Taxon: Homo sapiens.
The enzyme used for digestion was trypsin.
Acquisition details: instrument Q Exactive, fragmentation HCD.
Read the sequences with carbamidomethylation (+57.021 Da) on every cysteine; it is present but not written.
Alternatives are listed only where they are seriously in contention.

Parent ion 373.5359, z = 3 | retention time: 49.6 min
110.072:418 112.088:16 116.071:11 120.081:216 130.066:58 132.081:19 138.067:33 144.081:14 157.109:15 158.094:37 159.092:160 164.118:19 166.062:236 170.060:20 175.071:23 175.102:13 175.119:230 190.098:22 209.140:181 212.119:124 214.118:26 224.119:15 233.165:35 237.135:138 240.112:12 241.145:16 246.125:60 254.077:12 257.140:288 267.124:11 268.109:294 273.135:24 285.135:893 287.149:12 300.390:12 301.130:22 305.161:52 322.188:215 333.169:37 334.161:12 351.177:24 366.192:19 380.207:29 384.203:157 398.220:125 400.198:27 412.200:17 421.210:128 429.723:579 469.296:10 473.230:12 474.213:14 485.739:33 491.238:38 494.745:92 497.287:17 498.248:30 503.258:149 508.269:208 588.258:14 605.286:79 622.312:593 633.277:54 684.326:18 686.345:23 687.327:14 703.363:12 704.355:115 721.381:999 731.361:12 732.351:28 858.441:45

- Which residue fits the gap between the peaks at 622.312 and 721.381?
  Peak-to-peak difference 99.069; matches valine (V), residue mass 99.068.

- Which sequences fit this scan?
  IFHVNWFR
P(correct): 99%

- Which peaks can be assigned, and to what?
  110.072 (imm(H)) | 112.088 (imm(R-NH3)) | 120.081 (imm(F)) | 157.109 (y1-H2O) | 158.094 (y1-NH3) | 159.092 (imm(W)) | 175.119 (y1) | 209.140 (internal-HV-CO) | 214.118 (internal-VN) | 233.165 (a2) | 237.135 (internal-HV) | 246.125 (y3-NH3²⁺) | 257.140 (internal-FH-CO) | 273.135 (internal-NW-CO) | 285.135 (internal-FH) | 301.130 (internal-NW) | 305.161 (y2-NH3) | 322.188 (y2) | 351.177 (internal-HVN) | 380.207 (b3-H2O) | 384.203 (internal-FHV) | 398.220 (b3) | 400.198 (internal-VNW) | 421.210 (y6-NH3²⁺) | 429.723 (y6²⁺) | 469.296 (a4) | 491.238 (y3-NH3) | 494.745 (y7-NH3²⁺) | 497.287 (b4) | 498.248 (internal-FHVN) | 503.258 (y7²⁺) | 508.269 (y3) | 605.286 (y4-NH3) | 622.312 (y4) | 704.355 (y5-NH3) | 721.381 (y5) | 858.441 (y6)

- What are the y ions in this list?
  y1, y2, y3, y4, y5, y6 and y7.

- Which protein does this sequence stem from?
  Phosphoenolpyruvate carboxykinase, cytosolic [GTP] (PCK1, P35558), residues 511 to 518 (shared; other genes: 1).